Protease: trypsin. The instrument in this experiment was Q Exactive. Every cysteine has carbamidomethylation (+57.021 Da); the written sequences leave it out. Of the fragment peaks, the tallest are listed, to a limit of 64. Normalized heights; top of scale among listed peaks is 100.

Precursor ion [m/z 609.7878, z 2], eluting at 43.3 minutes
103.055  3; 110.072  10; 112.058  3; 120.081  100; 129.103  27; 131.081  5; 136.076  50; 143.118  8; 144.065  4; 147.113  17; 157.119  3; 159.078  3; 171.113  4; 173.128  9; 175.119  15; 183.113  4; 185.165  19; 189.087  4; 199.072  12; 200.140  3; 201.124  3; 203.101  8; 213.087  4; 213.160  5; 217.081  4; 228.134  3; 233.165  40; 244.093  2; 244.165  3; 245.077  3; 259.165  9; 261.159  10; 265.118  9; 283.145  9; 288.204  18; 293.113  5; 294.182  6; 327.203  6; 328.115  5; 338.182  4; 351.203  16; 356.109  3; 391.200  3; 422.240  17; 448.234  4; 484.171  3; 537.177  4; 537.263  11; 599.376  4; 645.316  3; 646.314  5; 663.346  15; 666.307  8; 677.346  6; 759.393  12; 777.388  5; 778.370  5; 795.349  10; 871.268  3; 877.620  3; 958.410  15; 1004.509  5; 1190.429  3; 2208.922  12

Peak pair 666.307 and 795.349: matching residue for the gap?
The two peaks differ by 129.042; this matches glutamate (E), residue mass 129.043.

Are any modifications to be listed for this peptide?
No, nothing to report.

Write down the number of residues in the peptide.
10 residues.

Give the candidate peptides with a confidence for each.
* IFYEEDAGFK: firm

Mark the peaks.
120.081 imm. F, 136.076 imm. Y, 233.165 a2, 129.103 y1-H2O, 422.240 y4, 147.113 y1, 351.203 y3, 958.410 y8, 537.263 y5, 261.159 b2, 795.349 y7, 265.118 int. YE-CO, 666.307 y6, 294.182 y2, 293.113 int. YE, 217.081 int. ED-CO, 245.077 int. ED, 244.093 int. DAG
Likely co-fragmented peptide: LVNLNPVEYR [z=2] - 175.119 y1, 213.160 b2, 327.203 b3, 338.182 y2, 663.346 y5, 777.388 y6, 1004.509 y8